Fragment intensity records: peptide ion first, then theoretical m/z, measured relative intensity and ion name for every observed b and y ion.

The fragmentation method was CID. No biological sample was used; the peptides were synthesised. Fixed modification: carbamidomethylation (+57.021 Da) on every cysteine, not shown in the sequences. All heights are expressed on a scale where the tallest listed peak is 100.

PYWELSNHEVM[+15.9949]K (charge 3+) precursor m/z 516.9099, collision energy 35
(147.11; 1) (y1)
(197.11; 1) (y3 2+)
(261.12; 10) (b2)
(294.15; 1) (y2)
(330.16; 2) (y5 2+)
(387.18; 2) (y6 2+)
(393.22; 2) (y3)
(430.70; 3) (y7 2+)
(447.20; 2) (b3)
(487.24; 10) (y8 2+)
(522.26; 1) (y4)
(551.76; 7) (y9 2+)
(576.25; 5) (b4)
(578.76; 4) (b9 2+)
(628.29; 2) (b10 2+)
(644.80; 100) (y10 2+)
(659.32; 2) (y5)
(689.33; 3) (b5)
(701.81; 4) (b11 2+)
(726.33; 39) (y11 2+)
(773.36; 2) (y6)
(776.36; 1) (b6)
(860.39; 2) (y7)
(890.40; 1) (b7)
(973.48; 2) (y8)
(1027.46; 1) (b8)
(1102.52; 1) (y9)
(1156.51; 1) (b9)
(1255.57; 1) (b10)
(1288.60; 1) (y10)

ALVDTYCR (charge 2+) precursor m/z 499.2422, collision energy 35
(175.12; 4) (y1)
(185.13; 35) (b2)
(284.20; 21) (b3)
(300.13; 1) (y4 2+)
(335.15; 8) (y2)
(357.65; 1) (y5 2+)
(399.22; 12) (b4)
(407.18; 46) (y6 2+)
(463.72; 8) (y7 2+)
(599.26; 22) (y4)
(663.33; 5) (b6)
(714.29; 95) (y5)
(813.36; 100) (y6)
(823.37; 5) (b7)
(926.44; 1) (y7)

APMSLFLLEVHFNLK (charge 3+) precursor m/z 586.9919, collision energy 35
(169.10; 2) (b2)
(260.20; 2) (y2)
(261.16; 3) (y4 2+)
(300.14; 5) (b3)
(329.69; 4) (y5 2+)
(374.24; 4) (y3)
(379.22; 8) (y6 2+)
(387.17; 5) (b4)
(443.74; 7) (y7 2+)
(500.25; 12) (b5)
(500.28; 12) (y8 2+)
(521.31; 14) (y4)
(619.83; 3) (b11 2+)
(630.36; 32) (y10 2+)
(647.32; 3) (b6)
(658.37; 10) (y5)
(686.90; 12) (y11 2+)
(693.37; 1) (b12 2+)
(730.42; 44) (y12 2+)
(750.39; 3) (b13 2+)
(757.44; 13) (y6)
(760.41; 8) (b7)
(795.94; 100) (y13 2+)
(806.93; 5) (b14 2+)
(844.47; 17) (y14 2+)
(873.49; 9) (b8)
(886.48; 6) (y7)
(999.56; 2) (y8)
(1002.53; 5) (b9)
(1101.60; 1) (b10)
(1112.65; 1) (y9)
(1259.71; 1) (y10)
(1499.77; 1) (b13)

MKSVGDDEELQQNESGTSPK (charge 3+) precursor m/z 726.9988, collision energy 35
(244.17; 17) (y2)
(245.14; 5) (y5 2+)
(252.14; 1) (b5 2+)
(260.14; 7) (b2)
(309.65; 1) (b6 2+)
(331.20; 29) (y3)
(347.17; 4) (b3)
(353.17; 3) (y7 2+)
(367.16; 1) (b7 2+)
(410.20; 4) (y8 2+)
(432.25; 7) (y4)
(446.24; 8) (b4)
(474.23; 21) (y9 2+)
(489.27; 31) (y5)
(496.21; 6) (b9 2+)
(503.26; 5) (b5)
(538.25; 20) (y10 2+)
(552.75; 12) (b10 2+)
(576.30; 77) (y6)
(594.80; 32) (y11 2+)
(616.78; 44) (b11 2+)
(618.29; 17) (b6)
(659.32; 7) (y12 2+)
(680.81; 26) (b12 2+)
(705.34; 52) (y7)
(733.32; 8) (b7)
(737.83; 9) (b13 2+)
(781.35; 6) (y14 2+)
(802.35; 45) (b14 2+)
(819.38; 100) (y8)
(845.86; 11) (b15 2+)
(862.36; 11) (b8)
(867.38; 19) (y16 2+)
(874.38; 5) (b16 2+)
(916.91; 24) (y17 2+)
(924.90; 24) (b17 2+)
(947.44; 97) (y9)
(960.43; 34) (y18 2+)
(991.40; 38) (b9)
(1016.94; 3) (b19 2+)
(1024.47; 6) (y19 2+)
(1075.50; 29) (y10)
(1104.49; 46) (b10)
(1188.59; 4) (y11)
(1232.55; 25) (b11)
(1317.63; 1) (y12)
(1360.60; 3) (b12)
(1474.65; 1) (b13)
(1561.70; 1) (y14)
(1603.69; 1) (b14)
(1676.72; 1) (y15)

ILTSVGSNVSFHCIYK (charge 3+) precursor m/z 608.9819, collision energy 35
(212.13; 1) (y3 2+)
(227.18; 5) (b2)
(292.15; 1) (y4 2+)
(310.18; 1) (y2)
(328.22; 1) (b3)
(360.68; 1) (y5 2+)
(415.26; 1) (b4)
(423.26; 1) (y3)
(434.21; 1) (y6 2+)
(477.73; 1) (y7 2+)
(514.32; 4) (b5)
(571.34; 2) (b6)
(583.29; 2) (y4)
(584.28; 2) (y9 2+)
(621.83; 1) (b12 2+)
(627.80; 3) (y10 2+)
(656.31; 17) (y11 2+)
(658.38; 1) (b7)
(701.84; 1) (b13 2+)
(705.85; 10) (y12 2+)
(720.35; 1) (y5)
(749.36; 14) (y13 2+)
(758.38; 1) (b14 2+)
(772.42; 1) (b8)
(799.89; 100) (y14 2+)
(839.92; 1) (b15 2+)
(856.43; 5) (y15 2+)
(867.42; 1) (y6)
(871.49; 1) (b9)
(954.45; 2) (y7)
(958.52; 1) (b10)
(1053.52; 1) (y8)
(1410.68; 1) (y12)